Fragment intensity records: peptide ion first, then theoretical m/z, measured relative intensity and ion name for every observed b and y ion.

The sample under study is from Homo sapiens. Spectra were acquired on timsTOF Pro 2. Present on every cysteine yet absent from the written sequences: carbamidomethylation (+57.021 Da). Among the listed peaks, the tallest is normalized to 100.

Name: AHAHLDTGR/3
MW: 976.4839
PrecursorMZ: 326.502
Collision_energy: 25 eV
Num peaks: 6
280.1404 32 b3
333.1881 100 y3
448.2150 62 y4
561.2991 83 y5
698.3580 35 y6
769.3951 35 y7

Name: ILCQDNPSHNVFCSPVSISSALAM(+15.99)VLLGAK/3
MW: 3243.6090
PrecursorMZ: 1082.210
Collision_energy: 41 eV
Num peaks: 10
275.1714 56 y3
600.4079 38 y6
747.4433 14 y7
786.9551 100 y16^2
1065.4781 35 b9
1089.6337 18 y11
1122.0146 35 b20^2
1176.6656 14 y12
1376.7817 17 y14
1672.7206 17 b14

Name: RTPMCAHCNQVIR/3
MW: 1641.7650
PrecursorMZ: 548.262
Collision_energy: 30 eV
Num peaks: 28
243.6283 12 b4^2
258.1561 11 b2
258.1686 17 y4^2
288.2030 28 y2
323.6436 18 b5^2
387.2714 12 y3
427.6916 59 b7^2
463.7349 16 y7^2
486.2493 47 b4
499.2534 15 y8^2
507.7070 22 b8^2
515.3300 3 y4
564.7284 53 b9^2
579.2687 17 y9^2
628.7577 34 b10^2
629.3729 100 y5
644.7890 9 y10^2
646.2800 16 b5
678.2919 10 b11^2
693.3154 20 y11^2
717.3171 87 b6
743.8392 13 y12^2
789.4036 57 y6
854.3760 7 b7
926.4625 25 y7
997.4996 7 y8
1014.4066 3 b8
1157.5303 14 y9

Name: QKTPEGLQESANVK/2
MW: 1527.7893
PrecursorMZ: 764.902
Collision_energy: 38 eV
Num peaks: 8
257.1608 100 b2
358.2085 96 b3
518.2933 23 y5
647.3359 45 y6
945.5000 21 y9
1074.5426 21 y10
1171.5953 72 y11
1272.6431 66 y12